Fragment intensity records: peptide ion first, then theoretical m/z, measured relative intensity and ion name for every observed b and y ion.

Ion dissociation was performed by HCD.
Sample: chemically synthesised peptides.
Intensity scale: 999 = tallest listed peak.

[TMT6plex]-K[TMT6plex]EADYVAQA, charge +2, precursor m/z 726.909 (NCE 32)
```text
    218.114   140 (y2)
    289.151   80 (y3)
    388.219   10 (y4)
    451.771   809 (b4²⁺)
    533.303   649 (b5²⁺)
    582.837   999 (b6²⁺)
    587.428   30 (b1)
    618.355   979 (b7²⁺)
    682.385   709 (b8²⁺)
    716.471   20 (b2)
    787.508   10 (b3)
    902.535   80 (b4)
    1065.598   90 (b5)
    1164.667   120 (b6)
    1235.704   120 (b7)
```

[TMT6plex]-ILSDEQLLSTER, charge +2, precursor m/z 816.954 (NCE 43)
```text
    175.119   989 (y1)
    304.162   140 (y2)
    343.254   999 (b1)
    405.209   90 (y3)
    456.338   340 (b2)
    492.241   150 (y4)
    543.370   150 (b3)
    605.325   110 (y5)
    658.397   559 (b4)
    718.409   60 (y6)
    787.440   330 (b5)
    846.468   140 (y7)
    915.498   380 (b6)
    975.511   280 (y8)
    1028.583   100 (b7)
    1090.537   30 (y9)
    1141.667   20 (b8)
    1177.570   90 (y10)
    1290.654   120 (y11)
    1458.789   50 (b11)
```

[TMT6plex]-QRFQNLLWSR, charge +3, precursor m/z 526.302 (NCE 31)
```text
    120.081   174 (immonium F)
    175.119   576 (y1)
    257.669   174 (b2²⁺)
    262.151   141 (y2)
    281.161   22 (y4²⁺)
    331.203   76 (b3²⁺)
    358.229   54 (b1)
    395.232   43 (b4²⁺)
    448.230   586 (y3)
    452.254   282 (b5²⁺)
    508.796   489 (b6²⁺)
    561.314   640 (y4)
    565.338   999 (b7²⁺)
    610.338   65 (y9²⁺)
    658.377   554 (b8²⁺)
    661.398   65 (b3)
    674.398   293 (y5)
    701.893   500 (b9²⁺)
    788.441   239 (y6)
    789.457   119 (b4)
    916.500   98 (y7)
    1016.584   22 (b6)
    1063.568   98 (y8)
    1129.668   109 (b7)
```

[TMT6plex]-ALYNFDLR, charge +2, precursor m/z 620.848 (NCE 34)
```text
    175.119   110 (y1)
    288.203   999 (y2)
    301.207   80 (b1)
    414.291   80 (b2)
    577.355   50 (b3)
    691.398   50 (b4)
    827.405   10 (y6)
    838.466   20 (b5)
    940.489   20 (y7)
    953.493   260 (b6)
```

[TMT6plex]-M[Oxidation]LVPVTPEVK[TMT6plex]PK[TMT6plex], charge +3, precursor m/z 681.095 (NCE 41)
```text
    376.276   190 (y1)
    377.206   220 (b1)
    415.797   60 (y3²⁺)
    465.331   180 (y4²⁺)
    473.328   999 (y2)
    490.290   240 (b2)
    529.852   20 (y5²⁺)
    578.379   559 (y6²⁺)
    589.358   270 (b3)
    628.903   210 (y7²⁺)
    678.437   20 (y8²⁺)
    726.963   260 (y9²⁺)
    776.497   30 (y10²⁺)
    785.479   50 (b5)
    830.586   120 (y3)
    886.527   20 (b6)
    929.655   60 (y4)
    1058.697   40 (y5)
    1155.750   260 (y6)
    1256.798   50 (y7)
    1355.866   20 (y8)
    1452.919   70 (y9)
    1666.001   10 (b11)
```

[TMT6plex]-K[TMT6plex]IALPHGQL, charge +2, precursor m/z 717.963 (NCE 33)
```text
    260.160   10 (y2)
    317.182   20 (y3)
    442.820   719 (b4²⁺)
    454.241   160 (y4)
    491.347   210 (b5²⁺)
    551.294   679 (y5)
    559.876   999 (b6²⁺)
    587.428   140 (b1)
    588.387   599 (b7²⁺)
    652.416   869 (b8²⁺)
    664.378   80 (y6)
    700.512   120 (b2)
    735.415   40 (y7)
    771.549   390 (b3)
    848.499   30 (y8)
    884.633   849 (b4)
    981.686   20 (b5)
    1118.745   40 (b6)
    1175.766   10 (b7)
```